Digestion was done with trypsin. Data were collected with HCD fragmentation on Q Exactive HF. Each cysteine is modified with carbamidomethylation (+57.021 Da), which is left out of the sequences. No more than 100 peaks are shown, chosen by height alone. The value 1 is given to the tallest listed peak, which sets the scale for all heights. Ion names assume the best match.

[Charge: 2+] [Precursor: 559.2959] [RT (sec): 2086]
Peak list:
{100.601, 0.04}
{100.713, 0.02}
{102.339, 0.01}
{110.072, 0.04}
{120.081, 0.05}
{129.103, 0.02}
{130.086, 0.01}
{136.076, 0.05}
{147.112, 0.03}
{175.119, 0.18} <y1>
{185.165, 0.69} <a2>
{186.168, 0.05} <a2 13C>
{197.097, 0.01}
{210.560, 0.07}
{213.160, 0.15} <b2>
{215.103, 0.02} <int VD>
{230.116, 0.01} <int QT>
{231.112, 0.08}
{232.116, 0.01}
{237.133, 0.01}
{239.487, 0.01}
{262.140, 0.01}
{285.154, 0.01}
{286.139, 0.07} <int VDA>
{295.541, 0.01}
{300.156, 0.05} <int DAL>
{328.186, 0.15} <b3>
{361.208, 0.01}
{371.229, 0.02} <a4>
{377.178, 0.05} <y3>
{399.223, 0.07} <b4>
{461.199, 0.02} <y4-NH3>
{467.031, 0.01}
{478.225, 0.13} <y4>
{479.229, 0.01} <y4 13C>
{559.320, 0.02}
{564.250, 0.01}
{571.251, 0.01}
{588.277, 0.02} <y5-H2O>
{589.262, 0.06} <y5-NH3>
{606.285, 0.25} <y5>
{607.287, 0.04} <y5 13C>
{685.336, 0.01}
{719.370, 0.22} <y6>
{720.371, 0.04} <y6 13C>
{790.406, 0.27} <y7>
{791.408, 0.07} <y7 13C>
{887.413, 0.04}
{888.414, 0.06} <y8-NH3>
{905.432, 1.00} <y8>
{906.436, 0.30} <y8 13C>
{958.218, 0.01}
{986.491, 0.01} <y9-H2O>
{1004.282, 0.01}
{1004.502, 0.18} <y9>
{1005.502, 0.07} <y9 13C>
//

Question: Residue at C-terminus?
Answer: Arginine (R)

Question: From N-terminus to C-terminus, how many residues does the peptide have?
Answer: 10 residues in total.

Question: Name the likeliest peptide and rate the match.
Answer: IVDALQTSDR [99%]